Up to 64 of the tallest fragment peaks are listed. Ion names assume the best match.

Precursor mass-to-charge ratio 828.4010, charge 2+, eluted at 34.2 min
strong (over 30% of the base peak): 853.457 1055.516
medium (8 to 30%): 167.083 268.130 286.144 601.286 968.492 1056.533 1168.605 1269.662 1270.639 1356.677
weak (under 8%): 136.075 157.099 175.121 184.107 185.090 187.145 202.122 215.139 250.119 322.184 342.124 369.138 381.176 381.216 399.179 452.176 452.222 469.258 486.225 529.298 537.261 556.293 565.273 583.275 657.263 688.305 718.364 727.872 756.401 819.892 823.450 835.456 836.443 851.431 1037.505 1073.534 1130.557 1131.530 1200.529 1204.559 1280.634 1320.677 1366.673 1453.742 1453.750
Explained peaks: 175.121 [y1+], 322.184 [y2+], 469.258 [y3+], 556.293 [y4+], 756.401 [y6+], 853.457 [y7+], 968.492 [y8+], 1055.516 [y9+], 1168.605 [y10+], 1269.662 [y11+], 1356.677 [y12+], 1453.742 [y13+], 601.286 [b6+], 688.305 [b7+], 452.222 [y3-NH3+], 835.456 [y7-H2O+], 836.443 [y7-NH3+], 1037.505 [y9-H2O+], 718.364 [y13-H2O++], 369.138 [b4-H2O+], 583.275 [b6-H2O+], 819.892 [parent-NH3++], 187.145 [internal TL-CO], 215.139 [internal TL]
ID: SDPSTLSDPSLSFFR
Confidence: almost certain
Mods: none
Chemical formula: C73H110N18O26
Calculated mass: 1654.7839 Da
Share of listed intensity explained: 67%
Backbone bonds with an ion: 12 of 14
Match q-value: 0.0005
Neutral mass: 1654.787 Da

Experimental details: Sampled organism(s): Cicer arietinum. Recorded for this sample: material: seed; extract: TiO2 phosphopeptide enrichment. Proteins were cut into peptides with trypsin. The instrument used was TripleTOF 6600.